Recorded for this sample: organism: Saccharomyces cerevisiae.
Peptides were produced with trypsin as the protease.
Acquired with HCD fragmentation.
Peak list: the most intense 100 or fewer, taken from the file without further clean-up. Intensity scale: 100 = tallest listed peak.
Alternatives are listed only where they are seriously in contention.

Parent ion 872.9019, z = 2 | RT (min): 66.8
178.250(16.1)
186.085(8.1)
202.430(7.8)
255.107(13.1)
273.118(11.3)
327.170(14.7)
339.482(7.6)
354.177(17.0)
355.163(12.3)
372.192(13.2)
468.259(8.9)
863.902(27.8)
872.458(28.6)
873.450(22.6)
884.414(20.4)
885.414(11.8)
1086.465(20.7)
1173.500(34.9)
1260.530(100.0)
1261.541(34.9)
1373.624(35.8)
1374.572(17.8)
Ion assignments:
884.414: y8
1086.465: y10
1173.500: y11
1260.530: y12
1373.624: y13
186.085: b2
273.118: b3
372.192: b4
255.107: b3-H2O
354.177: b4-H2O
355.163: b4-NH3
863.902: parent-H2O(2+)
885.414: y8 iso1
1261.541: y12 iso1
Suggested sequence: QGSVISSSDSSTGFTER (confidence 0.90)
Theoretical neutral mass: 1743.7911 Da; Bonds covered: 7 of 16; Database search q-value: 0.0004